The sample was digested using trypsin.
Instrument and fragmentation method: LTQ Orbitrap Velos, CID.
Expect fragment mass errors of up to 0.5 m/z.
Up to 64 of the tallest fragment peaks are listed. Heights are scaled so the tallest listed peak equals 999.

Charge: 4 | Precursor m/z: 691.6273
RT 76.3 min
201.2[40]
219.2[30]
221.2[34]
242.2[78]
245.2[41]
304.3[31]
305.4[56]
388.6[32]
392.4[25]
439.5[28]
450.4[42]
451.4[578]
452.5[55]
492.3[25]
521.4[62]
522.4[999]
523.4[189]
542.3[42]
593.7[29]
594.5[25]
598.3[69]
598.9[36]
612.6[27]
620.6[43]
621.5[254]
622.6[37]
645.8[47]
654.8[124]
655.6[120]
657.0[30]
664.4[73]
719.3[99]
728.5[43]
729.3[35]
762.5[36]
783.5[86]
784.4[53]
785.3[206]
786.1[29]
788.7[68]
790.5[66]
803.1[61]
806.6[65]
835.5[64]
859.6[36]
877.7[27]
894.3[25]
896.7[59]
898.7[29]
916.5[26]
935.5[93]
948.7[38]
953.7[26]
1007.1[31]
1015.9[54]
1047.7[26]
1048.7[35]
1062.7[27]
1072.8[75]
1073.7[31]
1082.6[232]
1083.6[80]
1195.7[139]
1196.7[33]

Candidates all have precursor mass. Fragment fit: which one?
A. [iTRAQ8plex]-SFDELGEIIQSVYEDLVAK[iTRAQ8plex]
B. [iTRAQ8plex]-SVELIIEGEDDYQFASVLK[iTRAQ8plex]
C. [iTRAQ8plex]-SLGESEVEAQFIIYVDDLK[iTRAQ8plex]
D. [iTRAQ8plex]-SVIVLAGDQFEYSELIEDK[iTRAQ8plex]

A fits best. b and y ions matched in the spectrum: 14 for A, 5 for B, 2 for C and 3 for D.

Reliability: 0.99
Explained peaks:
| m/z | ion |
|---|---|
| 522.4 | y2 |
| 451.4 | y1 |
| 621.5 | y3 |
| 1082.6 | b7 |
| 785.3 | y11^2 |
| 523.4 | y2+i |
| 1195.7 | b8 |
| 654.8 | b9^2 |
| 719.3 | b10^2 |
| 935.5 | b6-H2O |
| 783.5 | b4 |
| 1083.6 | b7+i |
| 521.4 | b2-H2O |
| 896.7 | b5 |
| 452.5 | y1+i |
| 784.4 | b4+i |
| 728.5 | y10^2 |
| 622.6 | y3+i |
| 762.5 | b11^2 |
| 1196.7 | b8+i |
| 953.7 | b6 |
| 392.4 | b1 |